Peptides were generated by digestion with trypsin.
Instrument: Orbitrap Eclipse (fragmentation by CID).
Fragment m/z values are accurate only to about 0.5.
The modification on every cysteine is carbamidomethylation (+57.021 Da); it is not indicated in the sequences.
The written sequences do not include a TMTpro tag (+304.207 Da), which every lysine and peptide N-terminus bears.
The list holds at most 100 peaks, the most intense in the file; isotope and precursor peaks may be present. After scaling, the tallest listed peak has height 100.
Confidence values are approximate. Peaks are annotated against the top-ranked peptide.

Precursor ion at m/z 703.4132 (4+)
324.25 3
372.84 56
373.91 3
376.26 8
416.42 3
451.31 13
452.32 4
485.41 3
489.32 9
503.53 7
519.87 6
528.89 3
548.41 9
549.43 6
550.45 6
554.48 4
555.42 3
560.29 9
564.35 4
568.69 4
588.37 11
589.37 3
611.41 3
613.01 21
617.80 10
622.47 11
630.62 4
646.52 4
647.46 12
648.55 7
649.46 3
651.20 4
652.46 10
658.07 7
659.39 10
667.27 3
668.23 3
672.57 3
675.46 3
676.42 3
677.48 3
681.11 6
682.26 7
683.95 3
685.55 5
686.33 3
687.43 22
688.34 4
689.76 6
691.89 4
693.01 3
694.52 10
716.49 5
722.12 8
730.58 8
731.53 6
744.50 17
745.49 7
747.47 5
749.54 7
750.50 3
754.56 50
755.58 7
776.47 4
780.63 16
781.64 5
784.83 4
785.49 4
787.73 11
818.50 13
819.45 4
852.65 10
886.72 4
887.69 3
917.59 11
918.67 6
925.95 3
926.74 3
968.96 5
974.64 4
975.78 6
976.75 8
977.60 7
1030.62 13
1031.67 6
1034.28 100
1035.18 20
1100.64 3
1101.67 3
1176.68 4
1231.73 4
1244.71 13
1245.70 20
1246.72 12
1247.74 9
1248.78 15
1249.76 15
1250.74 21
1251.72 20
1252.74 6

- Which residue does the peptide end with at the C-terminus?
  Lysine (K).

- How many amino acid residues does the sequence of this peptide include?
  Number of residues: 18.

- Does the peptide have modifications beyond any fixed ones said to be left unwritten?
  No, none to report.

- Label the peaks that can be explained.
  y1 +K at 451.31; y2 +V at 550.45; y3 +P at 647.46; y4 +P at 744.50; y4 2+ at 372.84; y9 2+ at 652.46; b1 +A at 376.26; b2 +L at 489.32; b4 +PV at 685.55; b9 2+ at 754.56; b11 2+ +PV at 852.65; b13 2+ +FT at 976.75; b14 2+ +D at 1034.28; y1 iso1 at 452.32; y4 iso1 at 745.49

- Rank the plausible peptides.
  ALPVSGMDKPVFTDPPVK
Certainty: 99%

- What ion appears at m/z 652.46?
  The ion y9 2+ accounts for m/z 652.46: the last 9 residues (PVFTDPPVK), charge 2+.

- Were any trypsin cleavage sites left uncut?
  There are none.

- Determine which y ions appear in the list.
  y1, y2, y3, y4 and y9.

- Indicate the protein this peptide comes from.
  Peptidyl-prolyl cis-trans isomerase NIMA-interacting 4 (PIN4, Q9Y237), residues 100 to 117.